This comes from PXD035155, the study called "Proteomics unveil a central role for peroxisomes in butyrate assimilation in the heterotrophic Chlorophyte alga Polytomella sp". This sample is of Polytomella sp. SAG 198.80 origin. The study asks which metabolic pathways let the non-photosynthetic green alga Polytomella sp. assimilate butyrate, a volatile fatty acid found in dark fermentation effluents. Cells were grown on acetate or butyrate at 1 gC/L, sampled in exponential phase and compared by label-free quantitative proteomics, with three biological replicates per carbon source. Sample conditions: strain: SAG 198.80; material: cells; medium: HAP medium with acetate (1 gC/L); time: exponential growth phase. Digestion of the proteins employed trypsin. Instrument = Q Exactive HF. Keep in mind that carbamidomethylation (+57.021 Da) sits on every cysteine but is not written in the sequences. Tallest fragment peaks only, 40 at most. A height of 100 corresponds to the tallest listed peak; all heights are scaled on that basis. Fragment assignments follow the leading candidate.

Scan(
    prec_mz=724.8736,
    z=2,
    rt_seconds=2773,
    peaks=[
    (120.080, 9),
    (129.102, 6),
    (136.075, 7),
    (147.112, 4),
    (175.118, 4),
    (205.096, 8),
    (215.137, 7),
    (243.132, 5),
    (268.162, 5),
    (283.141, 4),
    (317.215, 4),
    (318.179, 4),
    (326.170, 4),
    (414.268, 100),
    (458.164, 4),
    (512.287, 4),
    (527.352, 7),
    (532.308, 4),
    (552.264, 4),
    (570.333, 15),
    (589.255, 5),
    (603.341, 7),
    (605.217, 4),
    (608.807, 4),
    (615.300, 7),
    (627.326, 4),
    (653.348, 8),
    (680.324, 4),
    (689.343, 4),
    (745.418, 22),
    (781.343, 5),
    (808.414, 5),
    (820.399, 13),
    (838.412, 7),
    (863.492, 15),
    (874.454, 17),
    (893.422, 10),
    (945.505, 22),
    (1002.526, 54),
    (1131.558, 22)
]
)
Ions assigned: 147.112: y1 +K | 317.215: y3 +GI | 414.268: y4 +P | 527.352: y5 +I | 745.418: y7 +SM | 874.454: y8 +E | 945.505: y9 +A | 1002.526: y10 +G | 1131.558: y11 +E | 205.096: b2 +FG | 318.179: b3 +L | 129.102: y1-H2O | 215.137: internal-LE-CO | 243.132: internal-LE | 268.162: internal-IPG | 120.080: Imm-F
Shortlist:
  FGLEGAESMIPGIK [confident, 99%]
PTMs: none
Chemical formula: C65H105N15O20S
Explained intensity: 66%
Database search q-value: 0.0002
Protein: 2-oxoglutarate dehydrogenase, mitochondrial (PPAR00522_LOCUS21743, A0A7S0YTI5)
Location: 261-274
Residues whose order the peaks leave open: F1-G2, S8-M9, G12-I13